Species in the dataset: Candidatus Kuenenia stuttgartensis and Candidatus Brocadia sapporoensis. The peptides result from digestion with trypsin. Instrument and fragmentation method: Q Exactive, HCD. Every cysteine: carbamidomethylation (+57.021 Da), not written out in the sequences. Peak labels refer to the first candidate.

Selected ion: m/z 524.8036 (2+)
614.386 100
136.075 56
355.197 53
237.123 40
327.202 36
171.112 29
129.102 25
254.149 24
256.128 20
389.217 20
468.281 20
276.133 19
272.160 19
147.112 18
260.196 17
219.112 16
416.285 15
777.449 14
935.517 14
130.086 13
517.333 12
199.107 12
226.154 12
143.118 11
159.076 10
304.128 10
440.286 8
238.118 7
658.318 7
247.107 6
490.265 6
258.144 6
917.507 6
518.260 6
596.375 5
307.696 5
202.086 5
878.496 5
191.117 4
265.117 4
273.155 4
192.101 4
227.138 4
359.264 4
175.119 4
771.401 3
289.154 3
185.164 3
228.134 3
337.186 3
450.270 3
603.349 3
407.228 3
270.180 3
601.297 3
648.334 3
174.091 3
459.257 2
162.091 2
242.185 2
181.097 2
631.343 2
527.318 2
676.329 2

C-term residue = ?
Lysine, written K.

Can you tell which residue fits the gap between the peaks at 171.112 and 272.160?
Taking the difference yields 101.048, in agreement with threonine (T), residue mass 101.048.

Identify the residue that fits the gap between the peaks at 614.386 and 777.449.
It works out to 163.063, which fits tyrosine (Y) (residue mass 163.063).

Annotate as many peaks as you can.
- y1, 147.11
- y2, 260.20
- y3, 359.26
- y4, 416.29
- y5, 517.33
- y6, 614.39
- y6++, 307.70
- y7, 777.45
- y8, 878.50
- y9, 935.52
- b2, 171.11
- b3, 272.16
- y1-H2O, 129.10
- y1-NH3, 130.09
- y2-H2O, 242.19
- y6-H2O, 596.38
- y9-H2O, 917.51
- y9-H2O++, 459.26
- b3-H2O, 254.15
- b8-H2O, 771.40
- a2, 143.12
- GT internal, 159.08
- PT-H2O internal, 181.10
- PT internal, 199.11
- TY-CO internal, 237.12
- PTG-H2O internal, 238.12
- TY-H2O internal, 247.11
- PTG internal, 256.13
- TGV internal, 258.14
- TY internal, 265.12
- GVI internal, 270.18
- PTGV internal, 355.20
- PTGVI internal, 468.28
- imm(Y), 136.08

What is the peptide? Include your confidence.
LGTYPTGVIK
Match probability: 0.99

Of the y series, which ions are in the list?
y1, y2, y3, y4, y5, y6, y7, y8 and y9.

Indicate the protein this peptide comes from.
Rhamnogalacturonan lyase domain-containing protein (kustd1699, Q1PZD9, Kuenenia stuttgartiensis), residues 169 to 178 (other genes whose proteins hold it: 1).

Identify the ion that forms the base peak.
It is y6 at m/z 614.386: the last 6 residues (PTGVIK), charge 1+.